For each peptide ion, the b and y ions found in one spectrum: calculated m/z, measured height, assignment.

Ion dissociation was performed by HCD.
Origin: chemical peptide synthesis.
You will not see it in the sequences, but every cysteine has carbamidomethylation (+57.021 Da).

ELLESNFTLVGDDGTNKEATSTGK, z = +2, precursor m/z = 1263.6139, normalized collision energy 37
[
147.113;7 [y1]
204.134;23 [y2]
243.134;100 [b2]
305.182;18 [y3]
356.218;19 [b3]
392.214;18 [y4]
485.261;11 [b4]
493.262;21 [y5]
564.299;32 [y6]
572.293;7 [b5]
693.341;26 [y7]
821.436;11 [y8]
917.447;8 [b17(2+)]
935.479;11 [y9]
1093.548;15 [y11]
1208.575;14 [y12]
1380.624;29 [y14]
1479.692;11 [y15]
]

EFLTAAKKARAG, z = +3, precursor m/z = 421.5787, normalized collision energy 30
[
277.118;2 [b2]
303.178;1 [y3]
315.706;7 [y6(2+)]
351.224;17 [y7(2+)]
374.215;12 [y4]
386.743;35 [y8(2+)]
437.267;100 [y9(2+)]
493.809;57 [y10(2+)]
502.310;22 [y5]
567.343;5 [y11(2+)]
630.405;9 [y6]
701.442;8 [y7]
772.479;5 [y8]
873.526;2 [y9]
]

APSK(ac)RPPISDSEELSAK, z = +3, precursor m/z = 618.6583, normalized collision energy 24
[
147.113;2 [y1]
169.097;16 [b2]
305.182;2 [y3]
445.266;19 [b8(2+)]
546.296;5 [b10(2+)]
582.336;2 [b5]
636.820;9 [y12(2+)]
654.333;5 [b12(2+)]
714.870;14 [y13(2+)]
718.854;7 [b13(2+)]
763.383;2 [y7]
799.923;14 [y14(2+)]
843.439;100 [y15(2+)]
878.410;5 [y8]
891.965;14 [y16(2+)]
965.442;14 [y9]
]

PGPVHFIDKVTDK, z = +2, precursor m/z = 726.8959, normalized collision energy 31
[
147.113;54 [y1]
155.081;25 [b2]
252.134;20 [b3]
262.140;41 [y2]
351.203;63 [b4]
363.187;88 [y3]
462.256;19 [y4]
488.262;80 [b5]
496.272;11 [b9(2+)]
545.806;16 [b10(2+)]
551.798;39 [y9(2+)]
590.351;47 [y5]
596.330;19 [b11(2+)]
635.330;36 [b6]
649.859;83 [y11(2+)]
653.843;73 [b12(2+)]
678.370;99 [y12(2+)]
705.378;40 [y6]
748.414;25 [b7]
818.462;38 [y7]
863.441;66 [b8]
965.530;67 [y8]
991.536;21 [b9]
1090.604;18 [b10]
1102.589;100 [y9]
1201.658;14 [y10]
1306.679;17 [b12]
]

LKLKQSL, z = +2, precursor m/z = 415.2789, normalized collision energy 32
[
132.102;46 [y1]
219.134;30 [y2]
242.186;81 [b2]
306.216;2 [b5(2+)]
347.193;43 [y3]
349.732;8 [b6(2+)]
355.270;17 [b3]
358.737;60 [y6(2+)]
475.287;62 [y4]
483.365;5 [b4]
588.372;100 [y5]
611.424;6 [b5]
698.456;12 [b6]
716.466;70 [y6]
]

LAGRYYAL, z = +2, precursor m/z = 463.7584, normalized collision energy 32
[
132.102;33 [y1]
185.128;13 [b2]
203.139;13 [y2]
398.251;11 [b4]
561.314;9 [b5]
685.367;2 [y5]
724.378;29 [b6]
742.388;80 [y6]
795.415;33 [b7]
813.425;100 [y7]
]

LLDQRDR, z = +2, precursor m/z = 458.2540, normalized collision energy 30
[
175.119;33 [y1]
227.175;8 [b2]
287.656;100 [y4(2+)]
290.146;3 [y2]
342.202;1 [b3]
345.170;11 [y5(2+)]
401.712;13 [y6(2+)]
689.333;5 [y5]
741.389;23 [b6]
]

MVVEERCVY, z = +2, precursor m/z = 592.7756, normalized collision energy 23
[
182.081;18 [y1]
231.116;62 [b2]
281.150;3 [y2]
330.185;12 [b3]
441.180;1 [y3]
452.704;20 [b7(2+)]
459.227;4 [b4]
477.721;18 [y7(2+)]
502.239;16 [b8(2+)]
527.255;2 [y8(2+)]
588.270;1 [b5]
597.281;6 [y4]
726.324;17 [y5]
744.371;2 [b6]
855.367;43 [y6]
904.402;15 [b7]
954.435;100 [y7]
1003.470;20 [b8]
1053.503;10 [y8]
]

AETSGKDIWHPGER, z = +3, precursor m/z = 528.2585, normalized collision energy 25
[
175.119;7 [y1]
201.087;37 [b2]
229.622;10 [y4(2+)]
298.151;15 [y5(2+)]
302.135;8 [b3]
361.183;4 [y3]
391.191;2 [y6(2+)]
447.733;14 [y7(2+)]
458.236;100 [y4]
505.246;8 [y8(2+)]
563.270;34 [b10(2+)]
569.294;4 [y9(2+)]
595.295;18 [y5]
597.804;21 [y10(2+)]
641.320;35 [y11(2+)]
689.310;9 [b7]
691.844;96 [y12(2+)]
704.828;4 [b13(2+)]
756.365;4 [y13(2+)]
781.374;6 [y6]
802.394;6 [b8]
894.458;3 [y7]
988.473;11 [b9]
1009.485;2 [y8]
1125.532;2 [b10]
]

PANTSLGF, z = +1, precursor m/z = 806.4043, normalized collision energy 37
[
166.086;10 [y1]
169.097;72 [b2]
223.108;12 [y2]
283.140;100 [b3]
336.192;2 [y3]
384.188;19 [b4]
471.220;11 [b5]
]

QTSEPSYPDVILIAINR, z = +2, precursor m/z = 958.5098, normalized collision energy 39
[
175.119;25 [y1]
230.114;30 [b2]
289.162;9 [y2]
317.146;7 [b3]
402.246;10 [y3]
473.283;32 [y4]
586.367;16 [y5]
699.451;24 [y6]
812.535;19 [y7]
911.604;52 [y8]
1026.631;9 [y9]
1123.683;100 [y10]
1286.747;11 [y11]
1373.779;11 [y12]
1470.832;50 [y13]
1599.874;2 [y14]
1686.906;5 [y15]
]

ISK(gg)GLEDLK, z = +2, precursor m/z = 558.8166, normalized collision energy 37
[
147.113;38 [y1]
201.123;12 [b2]
260.197;65 [y2]
375.224;17 [y3]
443.261;7 [b3]
458.759;6 [y7(2+)]
500.283;12 [b4]
502.275;9 [y8(2+)]
504.266;18 [y4]
617.350;11 [y5]
674.372;100 [y6]
742.409;2 [b6]
857.436;9 [b7]
916.510;21 [y7]
1003.542;48 [y8]
]

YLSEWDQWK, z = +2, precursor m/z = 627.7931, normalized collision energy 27
[
147.113;3 [y1]
277.155;29 [b2]
333.192;6 [y2]
364.187;5 [b3]
461.251;5 [y3]
493.229;1 [b4]
546.261;2 [y8(2+)]
576.278;8 [y4]
762.357;18 [y5]
891.400;10 [y6]
978.432;100 [y7]
1091.516;9 [y8]
]

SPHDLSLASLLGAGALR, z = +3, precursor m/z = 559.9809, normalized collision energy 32
[
175.119;5 [y1]
359.240;2 [y3]
411.211;2 [b8(2+)]
416.262;16 [y4]
454.727;4 [b9(2+)]
487.299;14 [y5]
511.269;2 [b10(2+)]
544.320;100 [y6]
550.262;3 [b5]
637.294;4 [b6]
657.404;34 [y7]
750.378;5 [b7]
770.488;3 [y8]
821.415;8 [b8]
857.520;4 [y9]
908.447;16 [b9]
1021.531;6 [b10]
]